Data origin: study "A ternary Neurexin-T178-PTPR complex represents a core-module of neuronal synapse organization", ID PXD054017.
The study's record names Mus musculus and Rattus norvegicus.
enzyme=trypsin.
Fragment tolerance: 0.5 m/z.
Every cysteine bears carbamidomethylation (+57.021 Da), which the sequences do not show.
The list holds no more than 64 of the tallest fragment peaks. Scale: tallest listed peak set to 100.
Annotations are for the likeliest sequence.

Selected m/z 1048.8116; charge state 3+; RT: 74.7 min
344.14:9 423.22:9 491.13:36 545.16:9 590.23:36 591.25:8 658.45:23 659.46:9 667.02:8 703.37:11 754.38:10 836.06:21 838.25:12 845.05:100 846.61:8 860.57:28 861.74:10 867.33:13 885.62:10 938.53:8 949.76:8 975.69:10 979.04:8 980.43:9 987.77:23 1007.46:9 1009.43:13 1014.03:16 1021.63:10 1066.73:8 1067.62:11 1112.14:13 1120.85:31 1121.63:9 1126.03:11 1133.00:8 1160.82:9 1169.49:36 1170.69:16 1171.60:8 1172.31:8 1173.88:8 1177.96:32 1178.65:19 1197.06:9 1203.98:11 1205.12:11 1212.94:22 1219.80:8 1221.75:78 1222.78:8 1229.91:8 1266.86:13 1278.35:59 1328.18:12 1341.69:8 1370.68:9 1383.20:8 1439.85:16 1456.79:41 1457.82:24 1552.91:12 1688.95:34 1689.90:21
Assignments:
545.16,y4
658.45,y5 +L
860.57,y7 +SD
975.69,y8 +D
1169.49,y10 +HG
667.02,y11²⁺ +Y
1688.95,y15
845.05,y15²⁺
987.77,y18²⁺ +GID
1120.85,y20²⁺ +EH
1177.96,y21²⁺ +D
1221.75,y22²⁺ +S
1278.35,y23²⁺ +I
885.62,y24³⁺ +V
491.13,b3 +[Formyl]-FWE
590.23,b4 +V
703.37,b5 +I
1341.69,b11
1456.79,b12 +D
836.06,y15-H2O²⁺
1383.20,y25-H2O²⁺
344.14,b2-H2O
591.25,b4 13C
659.46,y5 13C
861.74,y7 13C
1457.82,b12 13C
1689.90,y15 13C
Possible sequences:
1. [Formyl]-FWEVISDEHGIDPTGTYHGDSDLQLER, probability 0.90
Mods: formylation on the N-terminus | Monoisotopic mass: 3143.4108 Da | Share of listed intensity explained: 64% | Neutral mass: 3143.413 Da | Residues the ladder does not order: F1-E3, E8-H9, G10-I11, P13-T16, H18-G19, S21-D22, Q24-R27